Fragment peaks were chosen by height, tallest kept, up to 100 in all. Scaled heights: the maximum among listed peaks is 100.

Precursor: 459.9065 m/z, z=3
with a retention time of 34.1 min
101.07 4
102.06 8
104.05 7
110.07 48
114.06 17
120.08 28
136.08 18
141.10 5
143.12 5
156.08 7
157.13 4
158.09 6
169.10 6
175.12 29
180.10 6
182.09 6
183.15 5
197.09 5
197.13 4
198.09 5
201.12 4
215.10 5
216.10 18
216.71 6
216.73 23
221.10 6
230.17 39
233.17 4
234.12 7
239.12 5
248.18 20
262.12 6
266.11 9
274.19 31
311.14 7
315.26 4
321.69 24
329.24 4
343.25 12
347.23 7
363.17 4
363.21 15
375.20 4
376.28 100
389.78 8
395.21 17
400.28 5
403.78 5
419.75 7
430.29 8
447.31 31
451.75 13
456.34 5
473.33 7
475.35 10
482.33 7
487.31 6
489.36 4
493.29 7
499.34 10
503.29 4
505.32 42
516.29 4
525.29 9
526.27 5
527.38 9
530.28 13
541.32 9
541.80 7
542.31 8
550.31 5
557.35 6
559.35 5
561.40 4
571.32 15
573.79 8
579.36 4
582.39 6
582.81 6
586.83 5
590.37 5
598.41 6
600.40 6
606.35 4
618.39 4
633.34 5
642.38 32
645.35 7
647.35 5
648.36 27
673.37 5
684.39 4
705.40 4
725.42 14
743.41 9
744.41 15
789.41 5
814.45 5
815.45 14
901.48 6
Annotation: 376.28 = y1 +K(tmt), 505.32 = y2 +E, 642.38 = y3 +H, 321.69 = y3 2+, 789.41 = y4 +M(ox), 395.21 = y4 2+, 451.75 = y5 2+ +L, 525.29 = y6 2+ +F, 114.06 = b1 +(ac)-A, 215.10 = b2 +T, 487.31 = y2-H2O, 725.42 = y4-CH4SO, 363.21 = y4-CH4SO 2+, 419.75 = y5-CH4SO 2+, 493.29 = y6-CH4SO 2+, 573.79 = y7-NH3 2+, 197.09 = b2-H2O, 311.14 = b3-H2O, 363.17 = internal TNF, 375.20 = internal NFL, 102.06 = imm. E, 104.05 = imm. M, 110.07 = imm. H, 120.08 = imm. F, 230.17 = cleaved tag
Best candidate: (ac)-ATNFLM(ox)HEK(tmt)
Confidence: 99%
Modified residues: acetylation on the N-terminus, oxidation on M6 and a TMT 6/10/11-plex tag on K9 | Chemical formula: C58[13C]4H97N14[15N]O18S | Explained intensity: 43% | Cleavages seen: 8 of 8 | Precursor neutral mass: 1376.698 Da
Likely also present: (tmt)-LGVTADDVK(tmt) (3+), giving 400.28 = b2, 475.35 = y2, 499.34 = b3, 590.37 = y3, 600.40 = b4, 705.40 = y4, 901.48 = b7

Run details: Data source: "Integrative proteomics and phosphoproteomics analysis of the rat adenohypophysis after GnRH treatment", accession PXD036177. The analysed material came from Rattus norvegicus. Conditions of this sample: material: adenohypophysis; multiplexed conditions: negative control and GnRH (gonadorelin) treated. Proteolytic enzyme: trypsin. Mass spectrometer: Q Exactive HF. Fragmentation method: HCD.